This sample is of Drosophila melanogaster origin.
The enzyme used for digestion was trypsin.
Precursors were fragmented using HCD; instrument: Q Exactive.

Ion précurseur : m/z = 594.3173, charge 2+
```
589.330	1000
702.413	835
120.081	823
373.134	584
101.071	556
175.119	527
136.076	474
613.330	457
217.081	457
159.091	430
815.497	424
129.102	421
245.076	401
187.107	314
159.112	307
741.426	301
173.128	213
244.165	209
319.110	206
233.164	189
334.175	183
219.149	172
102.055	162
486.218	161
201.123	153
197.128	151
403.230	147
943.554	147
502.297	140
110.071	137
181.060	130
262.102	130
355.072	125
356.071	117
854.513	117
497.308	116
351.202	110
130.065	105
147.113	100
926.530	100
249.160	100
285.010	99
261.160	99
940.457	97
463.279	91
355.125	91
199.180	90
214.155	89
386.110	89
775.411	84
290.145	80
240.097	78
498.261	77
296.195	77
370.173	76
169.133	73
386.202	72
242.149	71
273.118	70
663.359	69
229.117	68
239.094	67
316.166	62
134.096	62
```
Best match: DEQLISVLDR
Reliability: 99%
Formula: C50H86N14O19
Matched intensity: 44%
Annotation:
Imm-Q 101.071
Imm-E 102.055
y1+ 175.119
a2+ 217.081
b2+ 245.076
y2-NH3+ 273.118
y2+ 290.145
b3-H2O+ 355.125
b3+ 373.134
y3-NH3+ 386.202
y3+ 403.230
y8-H2O++ 463.279
b4+ 486.218
y4+ 502.297
y5+ 589.330
y6+ 702.413
y7+ 815.497
y8-NH3+ 926.530
y8+ 943.554